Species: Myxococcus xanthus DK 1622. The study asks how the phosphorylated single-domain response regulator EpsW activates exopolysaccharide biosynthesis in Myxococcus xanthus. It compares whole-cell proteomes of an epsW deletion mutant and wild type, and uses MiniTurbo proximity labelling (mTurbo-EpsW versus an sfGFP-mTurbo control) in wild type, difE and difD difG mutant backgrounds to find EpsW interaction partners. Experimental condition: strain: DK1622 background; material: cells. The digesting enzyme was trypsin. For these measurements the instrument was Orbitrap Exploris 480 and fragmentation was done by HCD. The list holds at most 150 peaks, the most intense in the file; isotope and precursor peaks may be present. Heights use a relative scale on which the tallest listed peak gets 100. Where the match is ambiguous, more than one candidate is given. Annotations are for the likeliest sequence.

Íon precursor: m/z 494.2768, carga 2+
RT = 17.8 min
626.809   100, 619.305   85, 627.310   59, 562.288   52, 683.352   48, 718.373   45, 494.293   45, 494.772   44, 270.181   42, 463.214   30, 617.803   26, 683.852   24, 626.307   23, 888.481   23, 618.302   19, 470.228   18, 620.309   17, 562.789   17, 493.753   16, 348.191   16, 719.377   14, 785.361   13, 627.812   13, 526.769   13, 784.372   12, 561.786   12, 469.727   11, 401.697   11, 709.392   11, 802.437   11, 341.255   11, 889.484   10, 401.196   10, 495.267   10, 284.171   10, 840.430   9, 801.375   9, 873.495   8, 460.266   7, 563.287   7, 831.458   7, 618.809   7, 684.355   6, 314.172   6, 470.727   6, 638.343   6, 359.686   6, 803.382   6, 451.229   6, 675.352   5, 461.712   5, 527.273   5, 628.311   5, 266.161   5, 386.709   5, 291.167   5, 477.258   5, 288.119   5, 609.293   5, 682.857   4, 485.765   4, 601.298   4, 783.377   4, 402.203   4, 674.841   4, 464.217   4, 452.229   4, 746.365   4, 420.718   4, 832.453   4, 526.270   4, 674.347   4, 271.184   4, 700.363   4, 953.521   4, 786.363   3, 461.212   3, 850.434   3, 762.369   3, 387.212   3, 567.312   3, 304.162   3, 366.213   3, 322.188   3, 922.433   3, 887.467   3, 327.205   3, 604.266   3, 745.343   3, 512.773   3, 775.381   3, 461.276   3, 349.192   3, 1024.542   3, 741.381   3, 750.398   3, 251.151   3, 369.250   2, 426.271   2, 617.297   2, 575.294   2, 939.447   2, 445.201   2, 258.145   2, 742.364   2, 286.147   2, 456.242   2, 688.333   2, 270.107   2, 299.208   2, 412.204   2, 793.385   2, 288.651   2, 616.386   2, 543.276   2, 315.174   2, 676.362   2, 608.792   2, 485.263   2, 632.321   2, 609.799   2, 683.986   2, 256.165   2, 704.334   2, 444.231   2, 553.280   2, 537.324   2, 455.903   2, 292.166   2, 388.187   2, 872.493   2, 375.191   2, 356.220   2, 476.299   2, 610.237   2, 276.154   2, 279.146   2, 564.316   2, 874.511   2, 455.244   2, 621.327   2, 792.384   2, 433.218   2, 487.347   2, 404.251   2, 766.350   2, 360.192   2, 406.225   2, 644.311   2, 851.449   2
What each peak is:
int. VGV	256.17
b3	270.18
b3 M+1	271.18
y3	291.17
int. GLVG	327.21
a4	341.26
y4	348.19
y4 M+1	349.19
y8(2+)	359.69
b4	369.25
b5	426.27
y5-H2O	445.20
y5	463.21
y5 M+1	464.22
p-NH3(2+)	485.77
y6	562.29
y6 M+1	563.29
y7-H2O	601.30
y7	619.31
y7 M+1	620.31
y8-H2O	700.36
y8	718.37
y8 M+1	719.38
y9	831.46
y10	888.48
y10 M+1	889.48
Putative peptide: VGLVGVN(deam)GSGK
Assignment confidence: 0.99
Chemical formula: C42H74N12O15 | Calculated monoisotopic mass: 986.5397 Da | Mass error: -0.6 ppm | Taxon: Myxococcus xanthus | Measured neutral mass: 986.539 Da | Order taken from the database: S9-K11